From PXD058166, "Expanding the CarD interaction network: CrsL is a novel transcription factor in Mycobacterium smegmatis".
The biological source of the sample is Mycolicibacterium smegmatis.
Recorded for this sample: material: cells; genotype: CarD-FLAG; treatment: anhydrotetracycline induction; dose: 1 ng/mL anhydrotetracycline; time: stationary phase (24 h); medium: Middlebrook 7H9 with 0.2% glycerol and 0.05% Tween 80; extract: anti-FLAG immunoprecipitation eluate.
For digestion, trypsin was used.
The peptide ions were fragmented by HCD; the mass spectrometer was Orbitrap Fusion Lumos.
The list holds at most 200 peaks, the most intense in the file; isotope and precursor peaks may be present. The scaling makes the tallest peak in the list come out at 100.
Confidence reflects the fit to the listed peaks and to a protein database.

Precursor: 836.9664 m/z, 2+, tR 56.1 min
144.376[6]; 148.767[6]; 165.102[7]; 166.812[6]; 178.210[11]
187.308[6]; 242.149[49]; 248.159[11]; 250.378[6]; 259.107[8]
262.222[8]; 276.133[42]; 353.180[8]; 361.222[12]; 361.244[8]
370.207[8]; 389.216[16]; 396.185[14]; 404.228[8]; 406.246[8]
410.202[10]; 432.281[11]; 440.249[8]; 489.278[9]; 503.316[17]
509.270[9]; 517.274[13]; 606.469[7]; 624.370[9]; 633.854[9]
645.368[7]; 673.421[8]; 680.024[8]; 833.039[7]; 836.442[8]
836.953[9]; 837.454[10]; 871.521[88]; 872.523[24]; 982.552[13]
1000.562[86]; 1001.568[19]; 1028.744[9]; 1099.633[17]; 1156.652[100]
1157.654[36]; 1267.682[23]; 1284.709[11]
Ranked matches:
* AGIFQGVEPTAVAALTK [99%]
Mods: none; Elemental formula: C76H125N19O23; Share of listed intensity explained: 76%; Bonds covered: 11 of 16; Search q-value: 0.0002; Protein match: CRP-like cAMP-activated global transcriptional regulator (MSMEI_6029, I7GFH6); Location: 8-24; Organism: Mycolicibacterium smegmatis
Matched peaks:
248.159 → y2 +TK
361.244 → y3 +L
432.281 → y4 +A
503.316 → y5 +A
673.421 → y7 +AV
871.521 → y9 +PT
1000.562 → y10 +E
1099.633 → y11 +V
1156.652 → y12 +G
1284.709 → y13 +Q
242.149 → b3 +AGI
389.216 → b4 +F
517.274 → b5 +Q
982.552 → y10-H2O
1267.682 → y13-NH3
633.854 → y13-H2O++
361.222 → a4
489.278 → a5
276.133 → int FQ
440.249 → int PTAVA
872.523 → y9 13C
1001.568 → y10 13C
1157.654 → y12 13C